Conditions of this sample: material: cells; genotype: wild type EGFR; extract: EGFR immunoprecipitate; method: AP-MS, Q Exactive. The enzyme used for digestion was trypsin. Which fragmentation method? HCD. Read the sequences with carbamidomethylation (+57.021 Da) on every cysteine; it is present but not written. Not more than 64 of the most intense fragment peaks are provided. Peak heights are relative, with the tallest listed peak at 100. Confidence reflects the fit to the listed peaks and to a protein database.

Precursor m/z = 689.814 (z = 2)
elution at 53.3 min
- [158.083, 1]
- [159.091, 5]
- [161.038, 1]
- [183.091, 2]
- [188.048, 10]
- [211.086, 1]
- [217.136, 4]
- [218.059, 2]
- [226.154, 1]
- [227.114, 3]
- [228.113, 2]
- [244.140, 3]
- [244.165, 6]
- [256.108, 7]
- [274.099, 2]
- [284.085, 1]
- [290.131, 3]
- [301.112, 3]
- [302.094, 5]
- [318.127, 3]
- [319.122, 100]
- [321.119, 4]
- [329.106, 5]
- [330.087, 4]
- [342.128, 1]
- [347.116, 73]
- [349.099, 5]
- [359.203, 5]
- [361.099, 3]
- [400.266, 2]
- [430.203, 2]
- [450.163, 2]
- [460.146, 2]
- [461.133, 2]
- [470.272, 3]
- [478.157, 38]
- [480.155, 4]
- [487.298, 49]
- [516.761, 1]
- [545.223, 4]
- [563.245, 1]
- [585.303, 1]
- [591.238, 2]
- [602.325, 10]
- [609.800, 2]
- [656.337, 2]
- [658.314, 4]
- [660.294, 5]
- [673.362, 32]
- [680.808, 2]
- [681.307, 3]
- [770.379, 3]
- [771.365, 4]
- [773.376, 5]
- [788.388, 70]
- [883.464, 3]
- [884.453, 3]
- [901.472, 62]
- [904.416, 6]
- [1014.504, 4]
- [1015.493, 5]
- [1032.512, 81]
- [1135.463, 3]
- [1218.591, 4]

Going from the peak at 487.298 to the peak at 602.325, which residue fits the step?
Taking the difference yields 115.027, in agreement with aspartate (D), residue mass 115.027.

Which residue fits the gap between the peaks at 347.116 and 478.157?
The spacing of 131.041 matches methionine (M), whose residue mass is 131.040.

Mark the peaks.
319.122: a2, 1032.512: y9, 347.116: b2, 788.388: y7, 901.472: y8, 487.298: y4, 478.157: b3, 673.362: y6, 602.325: y5, 244.165: y2, 329.106: b2-H2O, 159.091: imm. W, 1015.493: y9-NH3, 771.365: y7-NH3, 1218.591: y10, 1014.504: y9-H2O, 681.307: precursor-NH3++, 884.453: y8-NH3, 770.379: y7-H2O, 244.140: internal SR, 470.272: y4-NH3, 883.464: y8-H2O, 1135.463: b9, 290.131: internal WM-CO, 318.127: internal WM, 430.203: internal ADSR, 680.808: precursor-H2O++, 450.163: a3, 460.146: b3-H2O, 400.266: y3, 609.800: y10++, 591.238: b4, 656.337: y6-NH3, 516.761: y9++, 226.154: y2-H2O, 563.245: a4, 585.303: y5-NH3

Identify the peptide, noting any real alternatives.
{"CWMIDADSRPK": "very high, 99%"}

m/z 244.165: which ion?
For m/z 244.165, the assignment is y2: the last 2 residues (PK), charge 1+.

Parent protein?
Epidermal growth factor receptor (EGFR, P00533), residues 950 to 960; it is shared, with other genes numbering 1.